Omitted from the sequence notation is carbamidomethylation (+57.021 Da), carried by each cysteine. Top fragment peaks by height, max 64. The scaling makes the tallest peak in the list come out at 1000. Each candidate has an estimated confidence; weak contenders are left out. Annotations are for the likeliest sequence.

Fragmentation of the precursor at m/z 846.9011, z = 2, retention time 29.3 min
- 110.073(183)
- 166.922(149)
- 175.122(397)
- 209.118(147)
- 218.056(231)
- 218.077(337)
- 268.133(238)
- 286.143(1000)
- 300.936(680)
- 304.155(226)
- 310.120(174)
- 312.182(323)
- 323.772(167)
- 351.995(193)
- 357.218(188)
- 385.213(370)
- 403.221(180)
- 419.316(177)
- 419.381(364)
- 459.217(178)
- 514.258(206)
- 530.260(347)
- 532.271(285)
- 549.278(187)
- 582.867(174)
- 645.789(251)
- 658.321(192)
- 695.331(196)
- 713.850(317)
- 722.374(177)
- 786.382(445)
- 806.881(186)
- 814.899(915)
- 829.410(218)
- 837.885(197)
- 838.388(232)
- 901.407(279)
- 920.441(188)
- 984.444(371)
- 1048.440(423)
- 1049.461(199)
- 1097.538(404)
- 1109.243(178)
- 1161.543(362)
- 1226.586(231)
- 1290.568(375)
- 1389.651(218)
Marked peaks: y1 = 175.122, y2 = 312.182, y3 = 459.217, y4 = 530.260, y5 = 658.321, y6 = 786.382, y7 = 901.407, y8 = 1048.440, y9 = 1161.543, y10 = 1290.568, y10²⁺ = 645.789, y11 = 1389.651, y11²⁺ = 695.331, b3 = 304.155, b4 = 403.221, b5 = 532.271, y6-CH4SO = 722.374, y8-CH4SO = 984.444, y9-CH4SO = 1097.538, b3-H2O = 286.143, b4-H2O = 385.213, b5-H2O = 514.258, parent-CH4SO²⁺ = 814.899, parent-H2O²⁺ = 837.885, parent-NH3²⁺ = 838.388, H immonium = 110.073
Sequence: TTTVEIM(+15.99)DQQAM(+15.99)HR - high, 99%
Molecular formula: C67H113N21O26S2
Theoretical neutral mass: 1691.7607 Da
Error: +15.9 ppm
Matched intensity: 64%
Bonds covered: 11 of 13
Taxon: Brochothrix thermosphacta

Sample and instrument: The sample: material: bacterial cells; medium: meat simulation medium; time: exponential growth phase. Proteolysis was carried out with trypsin. Acquired on Q Exactive HF-X with HCD.